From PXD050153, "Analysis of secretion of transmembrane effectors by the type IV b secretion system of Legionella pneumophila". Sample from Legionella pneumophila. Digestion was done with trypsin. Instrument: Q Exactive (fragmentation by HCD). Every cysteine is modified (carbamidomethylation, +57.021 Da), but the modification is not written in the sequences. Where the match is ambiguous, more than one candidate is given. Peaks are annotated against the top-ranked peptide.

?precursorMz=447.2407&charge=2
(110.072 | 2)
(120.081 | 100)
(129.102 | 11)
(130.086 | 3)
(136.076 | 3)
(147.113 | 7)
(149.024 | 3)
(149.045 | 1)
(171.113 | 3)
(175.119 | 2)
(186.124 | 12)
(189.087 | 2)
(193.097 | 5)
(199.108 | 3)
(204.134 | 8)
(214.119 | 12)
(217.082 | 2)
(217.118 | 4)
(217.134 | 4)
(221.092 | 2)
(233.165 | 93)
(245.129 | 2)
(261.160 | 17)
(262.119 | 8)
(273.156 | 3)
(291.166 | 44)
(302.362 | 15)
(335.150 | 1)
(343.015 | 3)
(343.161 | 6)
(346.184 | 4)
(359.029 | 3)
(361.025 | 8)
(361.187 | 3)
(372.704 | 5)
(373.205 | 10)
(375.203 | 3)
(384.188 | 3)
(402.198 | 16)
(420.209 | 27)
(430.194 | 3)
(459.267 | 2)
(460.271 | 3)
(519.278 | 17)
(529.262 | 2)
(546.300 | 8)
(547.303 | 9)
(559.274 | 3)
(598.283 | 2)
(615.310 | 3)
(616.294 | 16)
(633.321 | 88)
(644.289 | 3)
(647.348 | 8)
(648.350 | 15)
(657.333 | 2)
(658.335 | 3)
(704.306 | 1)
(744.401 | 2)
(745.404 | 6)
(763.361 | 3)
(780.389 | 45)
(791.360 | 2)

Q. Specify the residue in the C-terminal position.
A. Lysine (K).

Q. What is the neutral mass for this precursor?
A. 892.467 Da, from (m/z − 1.00728) × 2.

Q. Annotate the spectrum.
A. 147.113 [y_1], 204.134 [y_2], 291.166 [y_3], 420.209 [y_4], 519.278 [y_5], 633.321 [y_6], 780.389 [y_7], 261.160 [b_2], 375.203 [b_3], 129.102 [y_1-18], 130.086 [y_1-17], 186.124 [y_2-18], 273.156 [y_3-18], 402.198 [y_4-18], 615.310 [y_6-18], 616.294 [y_6-17], 763.361 [y_7-17], 233.165 [a_2], 189.087 [int. ES-28], 214.119 [int. NV], 217.082 [int. ES], 262.119 [int. FN], 343.161 [int. NVE], 361.187 [int. FNV], 430.194 [int. NVES], 120.081 [imm(F)]

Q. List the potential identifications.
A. LFNVESGK
Estimated confidence: very strong

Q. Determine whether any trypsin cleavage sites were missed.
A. It has none.

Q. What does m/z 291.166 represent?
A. The ion y_3 accounts for m/z 291.166: the last 3 residues (SGK), charge 1+.